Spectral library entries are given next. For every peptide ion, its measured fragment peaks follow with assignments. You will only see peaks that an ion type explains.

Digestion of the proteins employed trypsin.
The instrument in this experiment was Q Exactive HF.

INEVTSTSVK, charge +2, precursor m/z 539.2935
<pre>
102.055=75 = imm E
129.102=505 = y1-H2O+
130.086=305 = y1-NH3+
147.112=465 = y1+
183.112=284 = int. VT-H2O
200.139=149 = a2+
201.123=70 = int. VT
211.107=251 = b2-NH3+
216.097=111 = int. NE-CO
226.082=84 = int. NE-H2O
228.134=460 = b2+
244.092=251 = int. NE
246.181=102 = y2+
333.214=147 = y3+
340.149=132 = b3-NH3+
343.162=107 = int. NEV
357.177=271 = b3+
434.256=129 = y4+
521.295=244 = y5+
622.340=999 = y6+
721.407=473 = y7+
832.440=62 = y8-H2O+
850.449=508 = y8+
947.467=126 = y9-NH3+
964.491=484 = y9+
</pre>
Probability correct: 99%

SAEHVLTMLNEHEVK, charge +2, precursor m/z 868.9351
<pre>
110.071=785 = imm H
129.102=112 = y1-H2O+
130.086=53 = y1-NH3+
131.081=71 = a2+
147.112=104 = y1+
159.076=90 = b2+
209.139=158 = int. HV-CO
237.134=206 = int. HV
239.113=63 = int. EH-CO
246.181=98 = y2+
249.097=112 = int. EH-H2O
267.108=365 = int. EH
357.213=115 = y3-H2O+
375.221=89 = y3+
397.182=364 = a4+
425.177=980 = b4+
496.250=420 = a5+
506.234=58 = b5-H2O+
512.281=267 = y4+
524.245=999 = b5+
637.330=312 = b6+
641.324=83 = y5+
681.824=128 = b12++
720.366=111 = b7-H2O+
725.378=203 = y12++
738.373=142 = b7+
746.347=301 = b13++
755.370=161 = y6+
795.880=72 = b14++
851.414=121 = b8-H2O+
859.931=52 = precursor-H2O++
860.430=93 = precursor-H2O++ isotope
982.492=77 = b9+
999.491=200 = y8+
1100.538=391 = y9+
1195.619=56 = y10-H2O+
1213.621=698 = y10+
1225.585=103 = b11+
1312.695=268 = y11+
</pre>
Probability correct: 99%